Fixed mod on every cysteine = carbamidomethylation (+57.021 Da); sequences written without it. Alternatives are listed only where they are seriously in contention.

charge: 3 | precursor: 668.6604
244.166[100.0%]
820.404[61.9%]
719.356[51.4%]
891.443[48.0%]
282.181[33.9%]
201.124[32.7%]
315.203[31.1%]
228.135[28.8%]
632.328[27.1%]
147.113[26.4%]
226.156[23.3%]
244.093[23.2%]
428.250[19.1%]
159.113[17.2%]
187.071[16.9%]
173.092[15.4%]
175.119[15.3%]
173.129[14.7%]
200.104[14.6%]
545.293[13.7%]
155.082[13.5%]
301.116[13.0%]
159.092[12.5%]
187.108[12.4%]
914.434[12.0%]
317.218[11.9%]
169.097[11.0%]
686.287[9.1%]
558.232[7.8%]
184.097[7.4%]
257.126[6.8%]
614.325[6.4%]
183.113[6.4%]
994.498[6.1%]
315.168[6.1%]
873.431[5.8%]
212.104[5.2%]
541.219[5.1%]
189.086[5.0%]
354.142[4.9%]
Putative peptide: ISVQWGGEGAQATSSTEAPK (confidence 0.99)
PTMs: none; Elemental formula: C85H134N24O32; Precursor mass error: -0.1 ppm; Cleavages seen: 12 of 19; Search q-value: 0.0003; Protein: fumarate reductase (NADH) (SMACR_05782, A0A8S8ZKZ3); Location: 492-511; Observed mass: 2002.959 Da; Order not shown by the fragments: I1-S2, V3-Q4, G6-G9, A10-Q11, T16-E17
Explained peaks: y1 147.113, int AT-H2O 155.082, imm(W) 159.092, int SV-CO 159.113, int AP 169.097, int AT 173.092, a2 173.129, b2-H2O 183.113, int GE 187.071, int SV 187.108, int TS 189.086, int AQ 200.104, b2 201.124, y2-H2O 226.156, int VQ 228.135, int GGE 244.093, y2 244.166, int GAQ 257.126, b3-H2O 282.181, int GGEG 301.116, int SVQ 315.168, y3 315.203, b4 428.250, y5 545.293, b5 614.325, y6 632.328, y7 719.356, y8 820.404, y9-H2O 873.431, y9 891.443, b9 914.434

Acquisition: The sample is from Sordaria macrospora. Sample details: material: mycelium, biotin affinity-enriched proteins; medium: Biomalt maize medium. The protease here was trypsin. The spectra were recorded on Q Exactive HF. Fragment m/z values are singly charged equivalents where a charge could be assigned, and as recorded otherwise.